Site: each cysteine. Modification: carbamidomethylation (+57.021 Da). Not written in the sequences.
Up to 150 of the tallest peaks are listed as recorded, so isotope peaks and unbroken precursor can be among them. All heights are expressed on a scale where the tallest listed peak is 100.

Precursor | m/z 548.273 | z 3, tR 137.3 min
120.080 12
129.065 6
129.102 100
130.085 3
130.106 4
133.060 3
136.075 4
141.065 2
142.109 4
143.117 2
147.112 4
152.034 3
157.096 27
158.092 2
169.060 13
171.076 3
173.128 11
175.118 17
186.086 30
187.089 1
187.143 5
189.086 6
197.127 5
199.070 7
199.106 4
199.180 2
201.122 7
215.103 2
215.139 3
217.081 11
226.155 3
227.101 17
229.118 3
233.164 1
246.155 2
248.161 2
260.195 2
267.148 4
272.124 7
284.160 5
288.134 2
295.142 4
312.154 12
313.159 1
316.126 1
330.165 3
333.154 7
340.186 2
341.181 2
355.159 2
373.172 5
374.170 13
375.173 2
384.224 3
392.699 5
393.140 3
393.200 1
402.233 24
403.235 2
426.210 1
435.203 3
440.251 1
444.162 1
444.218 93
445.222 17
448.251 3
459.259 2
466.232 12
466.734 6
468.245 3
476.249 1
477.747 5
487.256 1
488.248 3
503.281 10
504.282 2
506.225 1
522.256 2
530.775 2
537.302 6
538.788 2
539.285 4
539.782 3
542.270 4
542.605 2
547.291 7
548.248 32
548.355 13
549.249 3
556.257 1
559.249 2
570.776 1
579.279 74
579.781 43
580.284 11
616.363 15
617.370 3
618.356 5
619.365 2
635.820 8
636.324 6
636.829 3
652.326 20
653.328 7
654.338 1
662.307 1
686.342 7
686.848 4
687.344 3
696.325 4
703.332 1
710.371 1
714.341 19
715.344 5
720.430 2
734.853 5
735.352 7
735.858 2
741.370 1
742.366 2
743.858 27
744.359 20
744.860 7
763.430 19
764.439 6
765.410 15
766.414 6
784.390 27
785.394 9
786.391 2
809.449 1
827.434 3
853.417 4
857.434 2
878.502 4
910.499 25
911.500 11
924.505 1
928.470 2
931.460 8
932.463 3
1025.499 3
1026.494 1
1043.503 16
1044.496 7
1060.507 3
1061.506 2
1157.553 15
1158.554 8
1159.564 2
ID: GVDTLPEFPKDPGDR
Match probability: 0.99
Competing matches: none close
Calculated monoisotopic mass: 1641.7999 Da; Cleavages seen: 10 of 14; Neutral mass: 1641.797 Da; Termini: one end was not made by the enzyme
Identified fragments: Imm-F 120.080, a2 129.102, a2 isotope 130.106, b2 157.096, y1-NH3 158.092, y1 175.118, int(TL-CO) 187.143, int(DT-CO) 189.086, int(TL-H2O) 197.127, int(DT-H2O) 199.070, int(PE-CO) 199.106, int(VD) 215.103, int(TL) 215.139, int(DT) 217.081, int(PK) 226.155, int(PE) 227.101, b3 272.124, int(DTL-H2O) 312.154, int(DTL-H2O) isotope 313.159, int(DTL) 330.165, int(LPE) 340.186, int(PKD) 341.181, b4-H2O 355.159, b4 373.172, int(PEF) 374.170, int(PEF) isotope 375.173, y7++ 392.699, y7++ isotope 393.200, y4-H2O 426.210, y4 444.218, y4 isotope 445.222, y8++ 466.232, y8++ isotope 466.734, b5-H2O 468.245, int(LPEF) 487.256, int(FPKD) 488.248, precursor-H2O+++ 542.270, precursor-H2O+++ isotope 542.605, y5 559.249, y10++ 579.279, y10++ isotope 579.781, y10++ 2nd isotope 580.284, y11++ 635.820, y11++ isotope 636.324, y11++ 2nd isotope 636.829, y12++ 686.342, y12++ isotope 686.848, y12++ 2nd isotope 687.344, int(PEFPKD) 714.341, int(PEFPKD) isotope 715.344, b14++ 734.853, y13-NH3++ 735.352, y13-NH3++ isotope 735.858, y13++ 743.858, y13++ isotope 744.359, y13++ 2nd isotope 744.860, y7 784.390, y7 isotope 785.394, y7 2nd isotope 786.391, y8 931.460, y8 isotope 932.463, y9 1060.507, y9 isotope 1061.506, y10 1157.553, y10 isotope 1158.554, y10 2nd isotope 1159.564

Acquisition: Proteins were digested with trypsin. Fragmentation: HCD; instrument: Q Exactive.